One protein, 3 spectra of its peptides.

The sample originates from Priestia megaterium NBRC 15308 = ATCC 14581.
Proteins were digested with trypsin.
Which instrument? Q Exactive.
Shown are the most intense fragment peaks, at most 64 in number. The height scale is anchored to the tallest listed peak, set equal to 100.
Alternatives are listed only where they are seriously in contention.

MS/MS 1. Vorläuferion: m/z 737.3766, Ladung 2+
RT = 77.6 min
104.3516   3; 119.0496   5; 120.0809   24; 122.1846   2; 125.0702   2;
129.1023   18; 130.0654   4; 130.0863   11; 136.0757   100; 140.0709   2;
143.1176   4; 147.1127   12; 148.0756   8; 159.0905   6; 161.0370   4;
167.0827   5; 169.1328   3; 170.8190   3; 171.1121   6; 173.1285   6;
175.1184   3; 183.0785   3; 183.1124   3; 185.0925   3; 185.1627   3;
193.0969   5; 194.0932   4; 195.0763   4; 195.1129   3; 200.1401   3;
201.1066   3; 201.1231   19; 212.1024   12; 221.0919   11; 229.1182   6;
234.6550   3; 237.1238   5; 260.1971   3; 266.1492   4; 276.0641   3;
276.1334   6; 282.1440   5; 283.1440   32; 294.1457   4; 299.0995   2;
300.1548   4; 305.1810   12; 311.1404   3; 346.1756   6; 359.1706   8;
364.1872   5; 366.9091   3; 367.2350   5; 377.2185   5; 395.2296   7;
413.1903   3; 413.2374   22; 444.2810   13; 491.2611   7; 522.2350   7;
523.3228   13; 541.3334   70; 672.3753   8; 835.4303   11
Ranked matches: {"YFQTVYMPPSLK": "99%"}
What each peak is:
imm F: 120.0809
y1-H2O: 129.1023
y1-NH3: 130.0863
imm Y: 136.0757
y1: 147.1127
PS-H2O internal: 167.0827
TV-CO internal: 173.1285
TV-H2O internal: 183.1124
PS internal: 185.0925
PP internal: 195.1129
TV internal: 201.1231
y2: 260.1971
FQ internal: 276.1334
PPS internal: 282.1440
a2: 283.1440
b2: 311.1404
TVY-H2O internal: 346.1756
TVY internal: 364.1872
PPSL internal: 395.2296
y4: 444.2810
b4-H2O: 522.2350
y5-H2O: 523.3228
y5: 541.3334
y6: 672.3753
y7: 835.4303

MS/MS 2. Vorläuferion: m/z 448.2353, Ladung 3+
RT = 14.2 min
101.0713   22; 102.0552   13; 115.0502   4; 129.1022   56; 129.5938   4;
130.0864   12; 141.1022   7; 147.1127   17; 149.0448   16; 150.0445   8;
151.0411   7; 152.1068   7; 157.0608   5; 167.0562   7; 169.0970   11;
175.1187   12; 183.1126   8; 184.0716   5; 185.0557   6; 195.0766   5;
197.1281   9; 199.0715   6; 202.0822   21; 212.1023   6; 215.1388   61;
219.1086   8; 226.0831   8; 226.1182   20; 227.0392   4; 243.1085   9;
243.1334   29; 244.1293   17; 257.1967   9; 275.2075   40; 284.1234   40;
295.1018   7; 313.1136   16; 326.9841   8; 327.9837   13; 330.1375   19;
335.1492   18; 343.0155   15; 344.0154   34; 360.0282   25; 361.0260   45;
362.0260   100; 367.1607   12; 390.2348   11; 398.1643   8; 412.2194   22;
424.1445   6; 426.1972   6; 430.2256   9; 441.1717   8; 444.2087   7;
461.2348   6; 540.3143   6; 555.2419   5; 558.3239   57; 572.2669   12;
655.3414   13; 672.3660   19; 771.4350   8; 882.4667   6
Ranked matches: {"LESNQVNPADKK": "99%"}
What each peak is:
imm Q: 101.0713
imm E: 102.0552
y1-H2O: 129.1022
y2-NH3++: 129.5938
y1-NH3: 130.0864
y1: 147.1127
a2: 215.1388
b2: 243.1334
y2-H2O: 257.1967
y2: 275.2075
PAD internal: 284.1234
y3: 390.2348
NPAD internal: 398.1643
PADK internal: 412.2194
b4-H2O: 426.1972
b4: 444.2087
y5-H2O: 540.3143
b5-NH3: 555.2419
y5: 558.3239
b5: 572.2669
y6-NH3: 655.3414
y6: 672.3660
y7: 771.4350
y8-NH3: 882.4667

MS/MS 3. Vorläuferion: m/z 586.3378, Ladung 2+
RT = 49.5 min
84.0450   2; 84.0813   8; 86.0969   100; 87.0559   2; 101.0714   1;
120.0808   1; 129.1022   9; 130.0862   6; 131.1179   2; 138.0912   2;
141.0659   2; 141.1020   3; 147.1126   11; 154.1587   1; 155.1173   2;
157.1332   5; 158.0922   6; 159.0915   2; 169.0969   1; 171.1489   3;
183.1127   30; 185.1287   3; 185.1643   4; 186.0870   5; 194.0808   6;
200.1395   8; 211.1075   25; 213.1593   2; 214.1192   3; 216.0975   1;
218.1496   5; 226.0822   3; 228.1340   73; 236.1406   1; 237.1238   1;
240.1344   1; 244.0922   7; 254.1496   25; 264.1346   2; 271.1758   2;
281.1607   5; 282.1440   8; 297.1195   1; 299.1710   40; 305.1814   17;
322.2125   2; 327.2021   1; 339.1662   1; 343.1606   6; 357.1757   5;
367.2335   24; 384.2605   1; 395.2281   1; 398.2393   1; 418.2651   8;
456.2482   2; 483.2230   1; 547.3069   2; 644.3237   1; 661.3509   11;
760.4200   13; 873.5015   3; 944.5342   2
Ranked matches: {"LNALVNEISAK": "99%"}
What each peak is:
imm E-H2O: 84.0450
imm K-NH3: 84.0813
imm L/I: 86.0969
imm N: 87.0559
y1-H2O: 129.1022
y1-NH3: 130.0862
y1: 147.1126
AL-CO internal: 157.1332
NA-CO internal: 158.0922
AL internal: 185.1287
LV-CO internal: 185.1643
NA internal: 186.0870
a2: 200.1395
b2-NH3: 211.1075
LV internal: 213.1593
VN internal: 214.1192
NE-CO internal: 216.0975
y2: 218.1496
NE-H2O internal: 226.0822
b2: 228.1340
NE internal: 244.0922
a3: 271.1758
b3-H2O: 281.1607
b3-NH3: 282.1440
b3: 299.1710
y3: 305.1814
LVN internal: 327.2021
NEI-H2O internal: 339.1662
VNE internal: 343.1606
NEI internal: 357.1757
b4-NH3: 395.2281
NALV internal: 398.2393
y4: 418.2651
LVNE internal: 456.2482
y5: 547.3069
y6-NH3: 644.3237
y6: 661.3509
y7: 760.4200
y8: 873.5015
y9: 944.5342

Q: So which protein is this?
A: tRNA-2-methylthio-N(6)-dimethylallyladenosine synthase (miaB, A0A0B6A9C7).

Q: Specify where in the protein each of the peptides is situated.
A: LESNQVNPADKK (7-18), YFQTVYMPPSLK (26-37), LNALVNEISAK (427-437).

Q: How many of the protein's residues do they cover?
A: The sequence coverage is 35 of 509 residues, equal to 7%.